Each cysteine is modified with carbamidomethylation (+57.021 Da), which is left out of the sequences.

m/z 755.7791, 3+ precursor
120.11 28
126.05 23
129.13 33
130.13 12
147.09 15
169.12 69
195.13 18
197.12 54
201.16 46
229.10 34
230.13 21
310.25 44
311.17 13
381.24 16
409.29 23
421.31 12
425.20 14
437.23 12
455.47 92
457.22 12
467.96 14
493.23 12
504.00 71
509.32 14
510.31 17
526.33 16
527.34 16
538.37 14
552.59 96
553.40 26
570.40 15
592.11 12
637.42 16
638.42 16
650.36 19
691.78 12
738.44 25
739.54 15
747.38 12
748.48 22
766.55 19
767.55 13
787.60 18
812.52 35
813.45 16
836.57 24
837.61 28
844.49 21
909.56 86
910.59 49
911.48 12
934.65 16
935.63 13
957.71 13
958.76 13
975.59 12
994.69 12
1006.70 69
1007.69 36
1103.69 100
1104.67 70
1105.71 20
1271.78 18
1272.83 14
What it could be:
1. VEPVLVTKQPAPPPPLEAAALK, almost certain, 99%
Modifications: none
Molecular formula: C106H177N25O29
Precursor mass error: +0.5 ppm
Intensity explained: 56%
Bonds covered: 11 of 21
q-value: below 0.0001
Protein: Kinectin (Ktn1, Q61595)
Location: 143-164
Annotated peaks: {"y1": 147.09, "y8": 812.52, "y9": 909.56, "y9(2+)": 455.47, "y10": 1006.70, "y10(2+)": 504.00, "y11": 1103.69, "y11(2+)": 552.59, "y13": 1271.78, "b2": 229.10, "b4": 425.20, "b5": 538.37, "b6": 637.42, "b7": 738.44, "y1-18": 129.13, "a2": 201.16, "a5 or y15(3+)": 510.31, "b9 or b20-18(2+)": 994.69, "b7+i": 739.54, "y8+i": 813.45, "y9+i": 910.59, "y10+i": 1007.69, "y11+i": 1104.67, "y13+i": 1272.83}

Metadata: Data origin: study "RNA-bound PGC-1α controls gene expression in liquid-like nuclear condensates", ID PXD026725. Sample origin: Mus musculus. The protein sample was treated with trypsin for digestion. Fragments were measured at unit resolution, so match them within 0.5 m/z.